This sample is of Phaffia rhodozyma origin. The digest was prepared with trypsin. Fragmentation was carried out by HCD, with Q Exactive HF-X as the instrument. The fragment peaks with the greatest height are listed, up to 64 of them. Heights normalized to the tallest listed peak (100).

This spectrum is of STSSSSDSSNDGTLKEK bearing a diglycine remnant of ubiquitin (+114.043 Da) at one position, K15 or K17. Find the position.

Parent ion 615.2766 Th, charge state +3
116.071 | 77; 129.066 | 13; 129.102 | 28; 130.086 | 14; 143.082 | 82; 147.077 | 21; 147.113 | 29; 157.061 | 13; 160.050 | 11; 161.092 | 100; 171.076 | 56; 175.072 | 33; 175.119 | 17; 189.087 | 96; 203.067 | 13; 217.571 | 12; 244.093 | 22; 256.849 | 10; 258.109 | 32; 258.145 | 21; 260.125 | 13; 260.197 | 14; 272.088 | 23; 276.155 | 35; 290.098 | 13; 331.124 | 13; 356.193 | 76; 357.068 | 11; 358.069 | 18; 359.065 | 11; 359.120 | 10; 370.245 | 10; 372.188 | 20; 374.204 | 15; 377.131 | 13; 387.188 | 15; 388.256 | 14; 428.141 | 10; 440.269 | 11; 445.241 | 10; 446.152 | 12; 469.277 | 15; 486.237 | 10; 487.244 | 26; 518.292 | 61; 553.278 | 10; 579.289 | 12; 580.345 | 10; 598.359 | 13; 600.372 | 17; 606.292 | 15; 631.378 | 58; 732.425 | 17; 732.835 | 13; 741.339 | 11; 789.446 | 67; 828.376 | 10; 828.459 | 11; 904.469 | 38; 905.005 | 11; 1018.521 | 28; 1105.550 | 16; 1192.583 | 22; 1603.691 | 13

site: K15 | peptide: STSSSSDSSNDGTLK[+114.0429]EK. Localization to K15 is in line with y_1+ at 147.113 and y_2+ at 276.155; localization to K17 is not.

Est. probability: 99%
Annotation: 129.102 -> y_1-H2O+, 130.086 -> y_1-NH3+, 147.077 -> int. SS-CO, 147.113 -> y_1+, 157.061 -> int. SS-H2O, 161.092 -> a_2+, 171.076 -> b_2-H2O+, 175.072 -> int. SS, 189.087 -> b_2+, 203.067 -> int. SD, 258.109 -> b_3-H2O+, 258.145 -> y_2-H2O+, 272.088 -> int. SSD-H2O, 276.155 -> y_2+, 290.098 -> int. SSD, 372.188 -> int. K[+114.0429]E, 377.131 -> int. SSSD, 387.188 -> int. DGTL, 518.292 -> y_3+, 553.278 -> y_9++, 631.378 -> y_4+, 732.425 -> y_5+, 741.339 -> y_13++, 789.446 -> y_6+, 828.376 -> y_15++, 904.469 -> y_7+, 1018.521 -> y_8+, 1105.550 -> y_9+, 1192.583 -> y_10+